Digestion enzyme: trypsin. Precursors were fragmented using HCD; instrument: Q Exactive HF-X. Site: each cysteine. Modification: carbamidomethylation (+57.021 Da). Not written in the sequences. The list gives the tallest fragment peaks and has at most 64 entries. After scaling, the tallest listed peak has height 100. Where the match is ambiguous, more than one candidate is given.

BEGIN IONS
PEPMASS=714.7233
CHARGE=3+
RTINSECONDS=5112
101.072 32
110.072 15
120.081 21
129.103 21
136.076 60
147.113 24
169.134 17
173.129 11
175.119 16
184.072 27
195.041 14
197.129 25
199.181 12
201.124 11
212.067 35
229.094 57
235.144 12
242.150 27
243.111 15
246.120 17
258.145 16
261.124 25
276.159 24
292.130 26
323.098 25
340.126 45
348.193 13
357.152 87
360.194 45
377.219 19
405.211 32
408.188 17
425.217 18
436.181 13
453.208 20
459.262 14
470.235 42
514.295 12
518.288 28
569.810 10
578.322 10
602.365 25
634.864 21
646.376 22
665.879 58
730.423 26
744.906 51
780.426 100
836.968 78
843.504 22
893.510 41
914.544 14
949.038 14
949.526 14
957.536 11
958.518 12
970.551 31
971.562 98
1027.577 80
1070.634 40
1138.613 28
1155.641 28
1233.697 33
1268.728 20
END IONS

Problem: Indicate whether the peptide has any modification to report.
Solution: No, nothing to report.

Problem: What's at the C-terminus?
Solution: K, lysine.

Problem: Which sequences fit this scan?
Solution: NNQLIAGYLQGPNIKLEEK
Conf.: secure, 99%

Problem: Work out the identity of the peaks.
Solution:
780.426 y14++
357.152 b3
1027.577 y9
836.968 y15++
136.076 imm Y
229.094 b2
744.906 y13++
340.126 b3-NH3
470.235 b4
893.510 y16++
212.067 b2-NH3
101.072 imm Q
405.211 int(YLQ)
970.551 y8
1155.641 y10
1138.613 y10-NH3
518.288 y4
242.150 int(QL)
292.130 int(AGY)
147.113 y1
276.159 y2
646.376 y5
634.864 y11++
129.103 y1-H2O
453.208 b4-NH3
1268.728 y11
258.145 y2-H2O
243.111 int(NQ)
514.295 y9++
957.536 y17++
578.322 y10++
569.810 y10-NH3++
Probably mixed in: VPYVGALQGGLTVR/2 at m/z 715.41, with y1 175.119, b2 197.129, b3 360.194, b4 459.262, y6 602.365, y7 730.423, y8 843.504, y9 914.544, y10 971.562, y11 1070.634, y12 1233.697